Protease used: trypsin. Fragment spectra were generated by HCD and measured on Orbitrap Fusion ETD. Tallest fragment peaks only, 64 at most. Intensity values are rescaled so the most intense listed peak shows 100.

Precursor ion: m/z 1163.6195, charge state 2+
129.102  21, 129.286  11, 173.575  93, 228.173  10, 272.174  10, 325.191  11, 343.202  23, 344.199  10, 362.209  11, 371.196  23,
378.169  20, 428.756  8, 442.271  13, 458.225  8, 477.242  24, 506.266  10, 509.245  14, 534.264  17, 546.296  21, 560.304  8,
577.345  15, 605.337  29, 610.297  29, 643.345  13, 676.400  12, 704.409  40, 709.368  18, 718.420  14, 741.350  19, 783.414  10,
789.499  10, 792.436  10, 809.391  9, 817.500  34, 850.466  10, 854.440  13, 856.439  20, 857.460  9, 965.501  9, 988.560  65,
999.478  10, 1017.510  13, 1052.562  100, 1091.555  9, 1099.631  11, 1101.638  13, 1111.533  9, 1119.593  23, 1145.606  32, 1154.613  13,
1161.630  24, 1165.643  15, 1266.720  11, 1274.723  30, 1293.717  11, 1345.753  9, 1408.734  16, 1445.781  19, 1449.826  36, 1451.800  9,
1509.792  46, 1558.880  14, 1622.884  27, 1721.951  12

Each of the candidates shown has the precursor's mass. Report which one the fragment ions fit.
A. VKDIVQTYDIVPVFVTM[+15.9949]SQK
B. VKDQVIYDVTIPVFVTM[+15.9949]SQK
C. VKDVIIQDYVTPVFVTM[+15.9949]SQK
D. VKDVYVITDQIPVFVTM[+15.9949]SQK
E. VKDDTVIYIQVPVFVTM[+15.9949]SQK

D - VKDVYVITDQIPVFVTM[+15.9949]SQK.

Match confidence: 0.99
Ions assigned: 362.21 y3 +SQK, 509.25 y4 +M[+15.9949], 610.30 y5 +T, 709.37 y6 +V, 856.44 y7 +F, 1052.56 y9 +PV, 1165.64 y10 +I, 1293.72 y11 +Q, 1408.73 y12 +D, 1509.79 y13 +T, 1622.88 y14 +I, 1721.95 y15 +V, 228.17 b2 +VK, 343.20 b3 +D, 442.27 b4 +V, 605.34 b5 +Y, 704.41 b6 +V, 817.50 b7 +I, 1161.63 b10 +TDQ, 1274.72 b11 +I, 344.20 y3-H2O, 546.30 y5-CH4SO, 792.44 y7-CH4SO, 988.56 y9-CH4SO, 1445.78 y13-CH4SO, 325.19 b3-H2O, 577.35 a5, 789.50 a7, 378.17 DVY internal, 477.24 DVYV internal, 506.27 KDVY internal